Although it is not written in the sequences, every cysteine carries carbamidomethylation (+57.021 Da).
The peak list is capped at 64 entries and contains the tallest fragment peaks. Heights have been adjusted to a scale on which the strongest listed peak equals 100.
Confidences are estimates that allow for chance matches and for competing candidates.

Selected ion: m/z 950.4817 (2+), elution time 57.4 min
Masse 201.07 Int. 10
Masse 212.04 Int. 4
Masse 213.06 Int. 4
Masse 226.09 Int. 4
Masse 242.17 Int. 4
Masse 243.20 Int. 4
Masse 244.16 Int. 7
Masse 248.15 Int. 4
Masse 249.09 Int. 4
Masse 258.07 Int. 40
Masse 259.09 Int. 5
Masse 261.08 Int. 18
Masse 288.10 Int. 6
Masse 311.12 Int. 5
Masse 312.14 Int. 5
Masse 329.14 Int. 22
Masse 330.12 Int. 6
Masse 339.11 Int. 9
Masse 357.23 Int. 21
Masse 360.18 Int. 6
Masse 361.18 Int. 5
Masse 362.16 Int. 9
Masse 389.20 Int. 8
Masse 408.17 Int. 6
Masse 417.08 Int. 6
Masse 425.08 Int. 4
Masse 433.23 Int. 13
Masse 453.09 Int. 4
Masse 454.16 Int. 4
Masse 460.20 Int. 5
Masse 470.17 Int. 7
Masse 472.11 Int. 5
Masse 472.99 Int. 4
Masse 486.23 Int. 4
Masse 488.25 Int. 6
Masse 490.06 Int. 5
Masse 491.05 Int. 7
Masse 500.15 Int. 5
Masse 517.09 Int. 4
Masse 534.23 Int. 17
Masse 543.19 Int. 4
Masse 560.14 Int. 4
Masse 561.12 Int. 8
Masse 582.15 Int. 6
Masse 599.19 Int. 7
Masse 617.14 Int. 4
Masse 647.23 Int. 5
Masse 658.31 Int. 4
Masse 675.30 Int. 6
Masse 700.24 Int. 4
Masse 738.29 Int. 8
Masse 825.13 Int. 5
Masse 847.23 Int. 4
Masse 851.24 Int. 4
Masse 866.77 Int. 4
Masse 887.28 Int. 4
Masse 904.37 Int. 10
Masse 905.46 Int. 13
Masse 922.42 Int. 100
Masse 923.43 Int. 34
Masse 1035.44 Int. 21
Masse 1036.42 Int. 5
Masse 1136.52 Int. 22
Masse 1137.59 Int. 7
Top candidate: SLGVMEFTLPSGFTANTK
Match probability: 99%
Modified residues: none | Chemical formula: C85H134N20O27S | Precursor mass error: +2.1 ppm | Matched intensity: 64% | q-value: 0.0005 | From protein: Biofilm-surface layer protein A (bslA, P71014) | Position in protein: 78-95 | Protein's organism: Bacillus subtilis | Observed mass: 1898.949 Da | Peptide ends: one end was not made by the enzyme
Explained peaks: y2 248.15; y3 362.16; y4 433.23; y5 534.23; y7 738.29; y9 922.42; y10 1035.44; y11 1136.52; b2 201.07; b3 258.07; b4 357.23; b5 488.25; y9-H2O 904.37; y9-NH3 905.46; b4-H2O 339.11; b5-H2O 470.17; b6-H2O 599.19; a4 329.14; a5 460.20; y9 M+1 923.43; y10 M+1 1036.42; y11 M+1 1137.59

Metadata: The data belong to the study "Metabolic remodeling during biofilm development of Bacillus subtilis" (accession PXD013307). The analysed material came from Bacillus subtilis subsp. subtilis NCIB 3610 = ATCC 6051 = DSM 10. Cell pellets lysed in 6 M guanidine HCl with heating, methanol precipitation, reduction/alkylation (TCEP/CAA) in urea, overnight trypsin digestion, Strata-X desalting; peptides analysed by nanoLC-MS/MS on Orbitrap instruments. Sample details: strain: NCIB 3610; material: pellicle biofilm cells; time: 32 h. Proteins were subjected to digestion with trypsin. Frag. method: HCD. Fragments were measured at unit resolution, so match them within 0.5 m/z.